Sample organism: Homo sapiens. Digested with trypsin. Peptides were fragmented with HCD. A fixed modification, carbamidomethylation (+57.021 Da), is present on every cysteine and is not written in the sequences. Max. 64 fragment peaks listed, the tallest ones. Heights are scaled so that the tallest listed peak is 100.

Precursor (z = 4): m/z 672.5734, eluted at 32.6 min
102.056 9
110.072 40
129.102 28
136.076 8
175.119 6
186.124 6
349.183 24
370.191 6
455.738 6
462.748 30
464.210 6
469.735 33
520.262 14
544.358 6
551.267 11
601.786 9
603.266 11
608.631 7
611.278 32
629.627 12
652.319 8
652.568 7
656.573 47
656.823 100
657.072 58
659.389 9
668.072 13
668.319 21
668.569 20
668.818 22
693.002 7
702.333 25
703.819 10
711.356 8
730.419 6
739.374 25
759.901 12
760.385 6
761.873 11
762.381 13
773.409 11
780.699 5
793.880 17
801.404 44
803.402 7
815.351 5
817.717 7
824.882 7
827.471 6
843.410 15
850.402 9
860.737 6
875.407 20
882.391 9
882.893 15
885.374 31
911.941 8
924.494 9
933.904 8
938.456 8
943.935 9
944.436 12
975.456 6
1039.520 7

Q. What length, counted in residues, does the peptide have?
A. 23 residues in total.

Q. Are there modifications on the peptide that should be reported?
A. Yes, the peptide bears oxidation on M12.

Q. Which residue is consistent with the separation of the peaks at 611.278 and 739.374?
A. The match is lysine (K): gap 128.096, residue mass 128.095.

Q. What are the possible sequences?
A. RGQTCVVHYTGM(ox)LEDGKKFDSSR, 99%

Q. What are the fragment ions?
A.
imm. E	102.056
imm. H	110.072
imm. Y	136.076
y1	175.119
internal-GK	186.124
y3	349.183
y6 2+	370.191
y8 2+	462.748
y4	464.210
b8 2+	469.735
y9 2+	520.262
b9 2+	551.267
b10 2+	601.786
b5	603.266
y5	611.278
y16 3+	629.627
parent-CH4SO 4+	656.573
parent-CH4SO 4+ isotope	656.823
parent-CH4SO 4+ 2nd isotope	657.072
parent-H2O 4+	668.072
parent-NH3 4+	668.319
parent-NH3 4+ isotope	668.569
parent-NH3 4+ 2nd isotope	668.818
b18 3+	693.002
b6	702.333
b12 2+	703.819
y6	739.374
y14-CH4SO 2+	761.873
y14-CH4SO 2+ isotope	762.381
a7	773.409
y14 2+	793.880
b7	801.404
b14 2+	824.882
y15-CH4SO 2+	843.410
y15 2+	875.407
b15 2+	882.391
b15 2+ isotope	882.893
y16-CH4SO 2+	911.941
y8	924.494
b8	938.456
y16 2+	943.935
y16 2+ isotope	944.436
y9	1039.520